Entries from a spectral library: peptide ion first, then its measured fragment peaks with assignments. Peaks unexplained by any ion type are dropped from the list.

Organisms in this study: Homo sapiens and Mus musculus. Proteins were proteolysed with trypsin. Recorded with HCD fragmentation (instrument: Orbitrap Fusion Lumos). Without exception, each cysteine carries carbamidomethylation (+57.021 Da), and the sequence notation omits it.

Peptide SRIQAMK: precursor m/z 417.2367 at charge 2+
147.113=54 "y(1)"
227.114=9 "b(2)-17"
243.146=9 "b(4)^2"
244.141=6 "b(2)"
260.144=3 "y(2)-18"
270.150=2 "b(5)-17^2"
278.154=16 "y(2)"
278.665=7 "b(5)^2"
349.191=5 "y(3)"
357.226=7 "b(3)"
408.231=4 "prec-18^2"
457.290=5 "a(4)"
477.250=3 "y(4)"
485.284=27 "b(4)"
528.327=43 "a(5)"
539.296=6 "b(5)-17"
556.322=100 "b(5)"
590.333=6 "y(5)"
659.367=59 "a(6)"
687.362=60 "b(6)"
Estimated confidence: 95%